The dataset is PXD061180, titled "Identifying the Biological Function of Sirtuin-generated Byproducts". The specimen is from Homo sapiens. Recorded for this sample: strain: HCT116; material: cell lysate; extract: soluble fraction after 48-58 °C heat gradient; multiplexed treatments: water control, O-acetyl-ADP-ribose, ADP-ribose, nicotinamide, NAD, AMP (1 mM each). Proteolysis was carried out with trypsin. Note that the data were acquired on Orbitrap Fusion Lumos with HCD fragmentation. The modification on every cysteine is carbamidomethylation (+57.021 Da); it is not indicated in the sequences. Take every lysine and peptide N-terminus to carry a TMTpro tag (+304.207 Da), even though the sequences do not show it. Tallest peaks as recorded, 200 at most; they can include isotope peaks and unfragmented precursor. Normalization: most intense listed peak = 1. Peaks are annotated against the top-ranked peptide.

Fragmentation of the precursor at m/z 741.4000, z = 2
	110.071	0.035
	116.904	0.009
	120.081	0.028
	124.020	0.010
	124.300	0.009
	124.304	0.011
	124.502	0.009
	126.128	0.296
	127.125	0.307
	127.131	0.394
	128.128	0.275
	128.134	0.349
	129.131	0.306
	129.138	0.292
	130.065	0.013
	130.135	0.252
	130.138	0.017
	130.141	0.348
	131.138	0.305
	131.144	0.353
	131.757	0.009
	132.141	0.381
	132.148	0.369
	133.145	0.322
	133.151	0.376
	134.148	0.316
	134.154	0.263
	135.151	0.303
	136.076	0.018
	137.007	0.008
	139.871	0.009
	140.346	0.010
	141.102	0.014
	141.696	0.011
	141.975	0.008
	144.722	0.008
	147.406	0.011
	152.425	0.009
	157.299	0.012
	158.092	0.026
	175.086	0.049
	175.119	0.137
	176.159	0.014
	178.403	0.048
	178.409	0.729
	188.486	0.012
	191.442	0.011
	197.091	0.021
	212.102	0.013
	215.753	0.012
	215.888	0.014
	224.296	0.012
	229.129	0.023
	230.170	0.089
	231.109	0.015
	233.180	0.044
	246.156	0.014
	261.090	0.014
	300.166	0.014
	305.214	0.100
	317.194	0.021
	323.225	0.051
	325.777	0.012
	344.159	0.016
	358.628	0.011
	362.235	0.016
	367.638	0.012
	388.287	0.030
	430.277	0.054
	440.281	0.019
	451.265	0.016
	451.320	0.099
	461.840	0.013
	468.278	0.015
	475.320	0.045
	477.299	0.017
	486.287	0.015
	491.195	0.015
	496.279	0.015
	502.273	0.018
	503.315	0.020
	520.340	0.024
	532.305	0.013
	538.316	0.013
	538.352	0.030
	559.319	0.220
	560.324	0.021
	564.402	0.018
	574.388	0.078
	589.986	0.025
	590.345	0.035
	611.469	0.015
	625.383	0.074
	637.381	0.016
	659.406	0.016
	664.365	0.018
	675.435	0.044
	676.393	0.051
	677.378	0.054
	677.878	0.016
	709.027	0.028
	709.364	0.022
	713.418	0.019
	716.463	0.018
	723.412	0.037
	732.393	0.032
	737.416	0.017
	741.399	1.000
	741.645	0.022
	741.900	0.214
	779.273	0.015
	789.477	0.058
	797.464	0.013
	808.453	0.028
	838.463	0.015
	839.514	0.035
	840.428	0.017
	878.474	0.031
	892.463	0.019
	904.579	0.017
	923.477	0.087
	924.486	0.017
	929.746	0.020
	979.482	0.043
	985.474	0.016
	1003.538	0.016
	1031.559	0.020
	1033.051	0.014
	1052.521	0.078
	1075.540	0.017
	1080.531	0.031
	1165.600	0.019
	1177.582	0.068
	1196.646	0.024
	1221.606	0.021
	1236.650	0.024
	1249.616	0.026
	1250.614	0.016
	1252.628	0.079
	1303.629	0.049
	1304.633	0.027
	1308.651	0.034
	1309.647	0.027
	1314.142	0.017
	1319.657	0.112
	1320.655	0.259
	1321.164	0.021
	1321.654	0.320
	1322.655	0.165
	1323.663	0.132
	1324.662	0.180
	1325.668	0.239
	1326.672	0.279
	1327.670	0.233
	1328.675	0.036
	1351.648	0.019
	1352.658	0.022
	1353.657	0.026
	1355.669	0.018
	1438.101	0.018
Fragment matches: y1 +R (175.12) | y2 +A (246.16) | y3 +A (317.19) | y4 +L (430.28) | y5 +E (559.32) | y9 (979.48) | y10 +T (1080.53) | b2 +PT (503.32) | b3 +S (590.35) | b4 +F (737.42) | b5 +A (808.45) | b6 +D (923.48) | b7 +E (1052.52) | b8 +L (1165.60) | b9 +A (1236.65) | y1-17 (158.09) | y2-17 (229.13) | y3-17 (300.17) | a2 (475.32) | prec-18(2+) (732.39) | prec(2+) (741.40) | immonium F (120.08) | tag ion (305.21) | tag reporter (126.13) | tag reporter (127.13) | tag reporter (127.13) | tag reporter (128.13) | tag reporter (128.13) | tag reporter (129.13) | tag reporter (129.14) | tag reporter (130.14) | tag reporter (130.14) | tag reporter (130.14) | tag reporter (131.14) | tag reporter (131.14) | tag reporter (132.14) | tag reporter (132.15) | tag reporter (133.15) | tag reporter (133.15) | tag reporter (134.15) | tag reporter (134.15) | tag reporter (135.15) | y5 isotope (560.32) | prec(2+) isotope (741.90) | b6 isotope (924.49)
Top candidate: PTSFADELAAR (confidence 0.99)
Mods: only the fixed ones; Chemical formula: C59[13C]7H105N15[15N]2O21; Monoisotopic mass: 1480.7846 Da; Matched intensity: 61%; Cleavages seen: 10 of 10; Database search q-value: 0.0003; Observed mass: 1480.785 Da; Stretches of unproven order: none